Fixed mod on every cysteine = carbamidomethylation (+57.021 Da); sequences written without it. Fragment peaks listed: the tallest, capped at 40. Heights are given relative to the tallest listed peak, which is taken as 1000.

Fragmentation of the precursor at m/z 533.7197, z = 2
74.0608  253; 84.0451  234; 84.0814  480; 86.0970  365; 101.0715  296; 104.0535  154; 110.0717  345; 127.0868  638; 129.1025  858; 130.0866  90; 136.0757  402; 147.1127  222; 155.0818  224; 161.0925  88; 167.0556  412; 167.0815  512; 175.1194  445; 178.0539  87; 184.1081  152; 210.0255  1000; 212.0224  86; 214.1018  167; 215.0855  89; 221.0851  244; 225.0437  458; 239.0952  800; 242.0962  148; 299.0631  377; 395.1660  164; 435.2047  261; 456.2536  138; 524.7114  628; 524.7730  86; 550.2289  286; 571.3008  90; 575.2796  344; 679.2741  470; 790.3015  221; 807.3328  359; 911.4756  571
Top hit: QMQEDMER (prob. 0.99)
PTMs: none | Mass error: +2.7 ppm | Share of listed intensity explained: 28% | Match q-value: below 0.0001 | Precursor neutral mass: 1065.425 Da | Stretches of unproven order: Q1-M2, M6-E7
Peak assignments: 84.05 -> immonium E-H2O, 101.07 -> a1, 104.05 -> immonium M, 175.12 -> y1, 242.10 -> b2-H2O, 395.17 -> y6-H2O++, 435.20 -> y3, 524.71 -> parent-H2O++, 550.23 -> y4, 679.27 -> y5, 790.30 -> y6-NH3, 807.33 -> y6

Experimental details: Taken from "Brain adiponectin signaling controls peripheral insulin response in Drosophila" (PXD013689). The sample originates from Drosophila melanogaster. Anti-Myc µMACS immunoprecipitation from whole larval lysate, SDS elution, trypsin digestion, nanoLC-MS/MS on EASY-nLC 1000 with Q Exactive Plus; Mascot/Proline identification, spectral-count quantification with an edgeR negative-binomial test. Sample conditions: material: whole larvae lysate; extract: anti-Myc immunoprecipitation. The peptides come from proteins digested with trypsin.